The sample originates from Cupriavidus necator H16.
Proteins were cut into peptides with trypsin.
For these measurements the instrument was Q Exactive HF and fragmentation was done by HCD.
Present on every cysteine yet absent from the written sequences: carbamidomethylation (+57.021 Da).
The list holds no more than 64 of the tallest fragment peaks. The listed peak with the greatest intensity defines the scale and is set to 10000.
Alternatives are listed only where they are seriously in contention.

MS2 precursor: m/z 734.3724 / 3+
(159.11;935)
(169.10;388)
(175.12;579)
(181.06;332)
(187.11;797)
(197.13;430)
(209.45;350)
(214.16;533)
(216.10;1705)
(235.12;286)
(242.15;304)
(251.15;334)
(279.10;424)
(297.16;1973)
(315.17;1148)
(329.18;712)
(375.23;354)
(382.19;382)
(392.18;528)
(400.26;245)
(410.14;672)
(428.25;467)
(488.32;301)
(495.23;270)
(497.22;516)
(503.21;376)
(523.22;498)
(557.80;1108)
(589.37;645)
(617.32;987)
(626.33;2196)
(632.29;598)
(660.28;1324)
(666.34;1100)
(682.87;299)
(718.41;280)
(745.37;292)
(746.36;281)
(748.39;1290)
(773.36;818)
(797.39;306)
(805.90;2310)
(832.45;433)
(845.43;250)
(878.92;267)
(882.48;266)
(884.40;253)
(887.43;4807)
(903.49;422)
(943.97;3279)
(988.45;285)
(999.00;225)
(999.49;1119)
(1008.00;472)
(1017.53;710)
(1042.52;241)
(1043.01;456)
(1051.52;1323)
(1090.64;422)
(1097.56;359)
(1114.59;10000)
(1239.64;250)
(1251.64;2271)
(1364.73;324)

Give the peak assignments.
1114.59 -> y10, 887.43 -> y15++, 943.97 -> y16++, 805.90 -> y14++, 1251.64 -> y11, 626.33 -> y11++, 297.16 -> b3-H2O, 216.10 -> internal SQ, 1051.52 -> y18++, 748.39 -> y13++, 315.17 -> b3, 999.49 -> y17-NH3++, 557.80 -> y10++, 617.32 -> y11-H2O++, 159.11 -> a2, 187.11 -> b2, 329.18 -> internal SQL, 1017.53 -> y9, 410.14 -> internal YDM, 589.37 -> y5, 175.12 -> y1, 214.16 -> internal QL-CO, 392.18 -> internal LYD, 497.22 -> internal DMIH, 523.22 -> internal LYDM, 1008.00 -> y17++, 428.25 -> b4, 1043.01 -> y18-NH3++, 832.45 -> y7, 279.10 -> internal YD, 903.49 -> y8, 169.10 -> b2-H2O, 382.19 -> internal MIH, 1097.56 -> y10-NH3, 375.23 -> y3, 251.15 -> internal IH, 1364.73 -> y12, 797.39 -> y14-NH3++, 242.15 -> internal QL, 488.32 -> y4, 682.87 -> y12++, 235.12 -> internal HP, 718.41 -> y6, 878.92 -> y15-NH3++, 400.26 -> a4, 1042.52 -> y18-H2O++, 999.00 -> y17-H2O++

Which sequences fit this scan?
1) VSQLYDMIHPNANETLTVR, 0.99

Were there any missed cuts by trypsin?
Missed cleavages: none.

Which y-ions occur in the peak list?
y1, y3, y4, y5, y6, y7, y8, y9, y10, y11, y12, y13, y14, y15, y16, y17 and y18.